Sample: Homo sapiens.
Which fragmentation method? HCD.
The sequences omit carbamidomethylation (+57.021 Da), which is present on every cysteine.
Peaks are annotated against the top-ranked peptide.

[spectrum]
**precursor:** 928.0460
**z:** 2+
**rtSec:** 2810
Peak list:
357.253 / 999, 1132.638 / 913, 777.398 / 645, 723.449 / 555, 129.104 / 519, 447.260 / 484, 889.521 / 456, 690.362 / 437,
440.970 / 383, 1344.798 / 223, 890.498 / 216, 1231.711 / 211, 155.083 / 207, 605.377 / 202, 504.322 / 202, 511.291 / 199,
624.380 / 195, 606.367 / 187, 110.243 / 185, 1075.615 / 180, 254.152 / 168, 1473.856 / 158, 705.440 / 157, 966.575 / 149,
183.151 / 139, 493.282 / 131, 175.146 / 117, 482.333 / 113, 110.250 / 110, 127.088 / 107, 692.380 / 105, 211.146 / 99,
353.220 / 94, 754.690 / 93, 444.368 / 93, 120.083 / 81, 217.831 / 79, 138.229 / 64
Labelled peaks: 357.253 y3, 504.322 y4, 605.377 y5, 889.521 y9, 1075.615 y11, 1132.638 y12, 1231.711 y13, 1344.798 y14, 1473.856 y15, 155.083 b2, 254.152 b3, 511.291 b5, 624.380 b6, 723.449 b7, 966.575 b10, 129.104 y1-H2O, 493.282 b5-H2O, 606.367 b6-H2O, 705.440 b7-H2O, 127.088 a2, 183.151 internal PL-CO, 211.146 internal PL, 120.083 imm(F)
Putative peptide: GPVKELVGSVGGAVTFPLK [almost certain]
Modifications: none | Calculated mass: 1854.0615 Da | Matched intensity: 67% | Bond coverage: 11 of 18 | From protein: SLAM family member 7 (SLAMF7, Q9NQ25) | Observed mass: 1854.077 Da | Order taken from the database: G1-P2, S9-V10, G11-V14, P17-K19